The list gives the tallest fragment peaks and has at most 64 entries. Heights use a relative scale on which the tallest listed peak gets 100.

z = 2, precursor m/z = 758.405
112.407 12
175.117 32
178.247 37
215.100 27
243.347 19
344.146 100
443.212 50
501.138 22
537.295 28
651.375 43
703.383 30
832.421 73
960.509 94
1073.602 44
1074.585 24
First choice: VDEVIKEAEEAKR
Confidence: 99%
PTMs: none
Theoretical neutral mass: 1514.7940 Da
Intensity explained: 75%
Precursor neutral mass: 1514.795 Da
Order not shown by the fragments: V1-D2, A8-K12
Peak assignments: y1 at 175.117, y6 at 703.383, y7 at 832.421, y8 at 960.509, y9 at 1073.602, y9 2+ at 537.295, b2 at 215.100, b3 at 344.146, b4 at 443.212

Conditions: The sample: organism: Saccharomyces cerevisiae. Enzyme used for proteolysis: trypsin. Fragmentation = HCD.